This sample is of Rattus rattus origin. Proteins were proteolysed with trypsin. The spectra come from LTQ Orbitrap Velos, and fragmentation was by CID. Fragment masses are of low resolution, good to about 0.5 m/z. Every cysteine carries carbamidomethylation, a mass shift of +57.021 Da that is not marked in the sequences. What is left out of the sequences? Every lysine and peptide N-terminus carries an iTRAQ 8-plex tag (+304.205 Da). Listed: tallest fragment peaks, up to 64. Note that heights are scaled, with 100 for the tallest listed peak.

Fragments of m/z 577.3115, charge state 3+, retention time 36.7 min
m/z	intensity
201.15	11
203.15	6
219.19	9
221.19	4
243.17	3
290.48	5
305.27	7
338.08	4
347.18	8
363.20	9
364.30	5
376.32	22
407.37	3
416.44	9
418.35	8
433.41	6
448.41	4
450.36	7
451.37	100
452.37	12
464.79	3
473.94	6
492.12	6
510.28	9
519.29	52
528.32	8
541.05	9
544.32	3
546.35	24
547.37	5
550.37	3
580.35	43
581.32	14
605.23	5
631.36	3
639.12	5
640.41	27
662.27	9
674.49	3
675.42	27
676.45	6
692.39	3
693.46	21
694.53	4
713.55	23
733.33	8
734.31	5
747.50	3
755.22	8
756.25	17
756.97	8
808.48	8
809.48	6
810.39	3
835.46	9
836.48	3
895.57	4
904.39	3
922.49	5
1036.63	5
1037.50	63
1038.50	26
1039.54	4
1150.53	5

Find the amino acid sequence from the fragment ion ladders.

Precursor m/z 577.3115, charge 3+, neutral mass 1728.913 Da.

Beginning at water plus a proton (19.018), read the y ions from the C-terminus:
y1 451.37: +432.35 = K(+304.21)
y2 580.35: +128.98 = E
y3 693.46: +113.11 = L/I
y4 808.48: +115.02 = D
y5 895.57: +87.09 = S
From the last y ion to the whole peptide (MH+): 834.35 = a gap of unknown composition

b ladder from the N-terminus, baseline proton = 1.007:
b1 376.32: +375.31 = A with the terminal +304.21
b3 546.35: +170.03 = a gap that fits A + V, or G + L/I (order open)
b4 675.42: +129.07 = E
b5 835.46: +160.04 = C(+57.02)
b6 922.49: +87.03 = S
b7 1037.50: +115.01 = D
b8 1150.53: +113.03 = L/I
The gap from the last b ion to the whole peptide (MH+, less water) is 561.38, which corresponds to a gap that fits E + K(+304.21) (order open)

That gives A[170.03]ECSDLEK; these steps do not settle the rest. Each L may be isoleucine.

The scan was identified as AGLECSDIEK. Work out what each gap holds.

Gap 170.03 -> GL (170.106)
The whole peptide comes to 1728.918 Da, against 1728.913 measured.

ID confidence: very strong
Fragment assignments: 376.32: b1, 418.35: b5 2+, 448.41: y5 2+, 451.37: y1, 452.37: y1 isotope, 510.28: b7-H2O 2+, 519.29: b7 2+, 528.32: y6 2+ or b3-H2O, 546.35: b3, 547.37: b3 isotope, 580.35: y2, 581.32: y2 isotope, 631.36: b9-H2O 2+, 640.41: b9 2+ or y8-H2O 2+, 675.42: b4, 693.46: y3, 694.53: y3 isotope, 808.48: y4, 835.46: b5, 836.48: b5 isotope, 895.57: y5, 922.49: b6, 1037.50: b7, 1038.50: b7 isotope, 1150.53: b8